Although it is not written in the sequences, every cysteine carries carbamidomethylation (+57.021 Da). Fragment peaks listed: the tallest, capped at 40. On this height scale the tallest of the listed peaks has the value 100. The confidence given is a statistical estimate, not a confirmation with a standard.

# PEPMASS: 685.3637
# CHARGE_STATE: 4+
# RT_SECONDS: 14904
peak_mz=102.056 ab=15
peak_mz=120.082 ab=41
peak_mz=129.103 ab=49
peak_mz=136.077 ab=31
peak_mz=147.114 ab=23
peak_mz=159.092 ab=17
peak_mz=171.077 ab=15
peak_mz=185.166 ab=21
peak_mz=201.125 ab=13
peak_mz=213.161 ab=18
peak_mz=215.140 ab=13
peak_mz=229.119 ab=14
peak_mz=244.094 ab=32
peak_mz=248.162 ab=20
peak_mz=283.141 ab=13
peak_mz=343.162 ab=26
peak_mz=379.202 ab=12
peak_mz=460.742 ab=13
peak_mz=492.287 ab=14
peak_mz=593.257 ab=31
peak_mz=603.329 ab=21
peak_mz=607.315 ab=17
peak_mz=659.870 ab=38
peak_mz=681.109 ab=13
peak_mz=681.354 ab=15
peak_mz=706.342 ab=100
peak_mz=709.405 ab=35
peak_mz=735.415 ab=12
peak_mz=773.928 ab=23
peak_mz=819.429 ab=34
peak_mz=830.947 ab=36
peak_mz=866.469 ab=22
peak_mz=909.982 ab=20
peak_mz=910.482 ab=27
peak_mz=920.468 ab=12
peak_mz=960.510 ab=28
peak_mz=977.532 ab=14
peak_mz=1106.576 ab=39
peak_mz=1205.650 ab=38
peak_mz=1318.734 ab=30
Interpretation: DGKYELLTSANEVIVEEIKDLMTK (very high)
Molecular formula: C120H200N28O42S; Mass error: +5.9 ppm; Share of listed intensity explained: 93%; Bonds covered: 18 of 23; Source protein: General transcription factor IIH subunit 3 (GTF2H3, Q13889); Location: 98-121; Measured neutral mass: 2737.426 Da
Ions assigned: Imm-E at 102.06, y1-H2O at 129.10, Imm-Y at 136.08, y1 at 147.11, internal VI-CO at 185.17, internal EV-CO at 201.13, internal VI at 213.16, internal LT at 215.14, internal EV at 229.12, internal NE at 244.09, y2 at 248.16, b3-H2O at 283.14, internal NEV at 343.16, y3 at 379.20, b8++ at 460.74, y4 at 492.29, b5 at 593.26, y10++ at 603.33, y5 at 607.32, y11++ at 659.87, p-NH3++++ at 681.11, p-NH3++++ M+1 at 681.35, b6 at 706.34, y12++ at 709.41, y6 at 735.42, y13++ at 773.93, b7 at 819.43, y14++ at 830.95, y15++ at 866.47, y16++ at 909.98, y16++ M+1 at 910.48, b8 at 920.47, y17++ at 960.51, y8 at 977.53, y9 at 1106.58, y10 at 1205.65, y11 at 1318.73

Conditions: Derived from Homo sapiens. Sample conditions: material: cell line; strain: TYKNU. Cleaved with trypsin. Fragmentation was done with HCD.